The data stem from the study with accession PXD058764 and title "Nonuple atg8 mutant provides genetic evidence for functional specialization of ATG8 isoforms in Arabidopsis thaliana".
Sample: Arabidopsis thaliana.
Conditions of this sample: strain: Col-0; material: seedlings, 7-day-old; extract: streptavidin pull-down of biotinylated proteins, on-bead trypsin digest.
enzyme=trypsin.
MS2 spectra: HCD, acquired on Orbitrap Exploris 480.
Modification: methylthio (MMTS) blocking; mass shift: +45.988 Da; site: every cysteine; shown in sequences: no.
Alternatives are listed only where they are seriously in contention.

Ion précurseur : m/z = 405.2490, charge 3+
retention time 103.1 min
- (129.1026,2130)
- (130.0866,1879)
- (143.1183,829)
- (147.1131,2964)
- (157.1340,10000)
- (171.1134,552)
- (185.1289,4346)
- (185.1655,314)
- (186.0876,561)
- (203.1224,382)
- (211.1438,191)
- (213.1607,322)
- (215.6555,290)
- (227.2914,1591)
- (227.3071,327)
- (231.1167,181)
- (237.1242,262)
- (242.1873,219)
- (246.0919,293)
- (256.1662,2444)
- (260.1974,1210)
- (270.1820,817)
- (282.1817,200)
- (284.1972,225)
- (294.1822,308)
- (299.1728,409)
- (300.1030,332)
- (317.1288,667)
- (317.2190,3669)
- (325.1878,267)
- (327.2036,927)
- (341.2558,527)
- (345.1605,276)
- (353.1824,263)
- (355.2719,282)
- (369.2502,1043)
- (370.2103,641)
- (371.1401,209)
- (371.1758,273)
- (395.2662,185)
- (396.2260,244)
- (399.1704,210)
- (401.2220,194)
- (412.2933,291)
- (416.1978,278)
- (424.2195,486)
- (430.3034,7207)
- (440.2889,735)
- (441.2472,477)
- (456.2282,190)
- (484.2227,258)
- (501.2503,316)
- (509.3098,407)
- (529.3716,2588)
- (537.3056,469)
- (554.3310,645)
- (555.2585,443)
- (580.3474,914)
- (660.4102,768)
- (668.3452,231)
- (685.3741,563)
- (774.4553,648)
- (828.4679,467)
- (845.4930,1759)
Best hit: ALAIANMVLGLK, probability 99%
Formula: C55H100N14O14S
Theoretical neutral mass: 1212.7264 Da
Matched intensity: 85%
Bond coverage: 10 of 11
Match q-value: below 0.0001
Neutral mass: 1212.725 Da
Stretches of unproven order: A1-L2
Fragment annotation:
  157.1340 a2
  430.3034 y4
  185.1289 b2
  317.2190 y3
  147.1131 y1
  529.3716 y5
  256.1662 b3
  129.1026 y1-H2O
  130.0866 y1-NH3
  845.4930 y8
  260.1974 y2
  369.2502 b4
  143.1183 LG-CO internal
  270.1820 VLG internal
  660.4102 y6
  440.2889 b5
  317.1288 ANM internal
  774.4553 y7
  554.3310 b6
  370.2103 AIAN internal
  685.3741 b7
  186.0876 AN internal
  171.1134 LG internal
  341.2558 a4
  537.3056 b6-NH3
  828.4679 y8-NH3
  299.1728 IAN internal
  203.1224 MV-CO internal
  213.1607 VL internal
  185.1655 VL-CO internal
  246.0919 NM internal
  412.2933 y4-H2O
  215.6555 y4²⁺
  416.1978 ANMV internal
  345.1605 NMV internal
  668.3452 b7-NH3
  284.1972 LGL internal
  242.1873 y2-H2O
  401.2220 MVLG internal
  231.1167 MV internal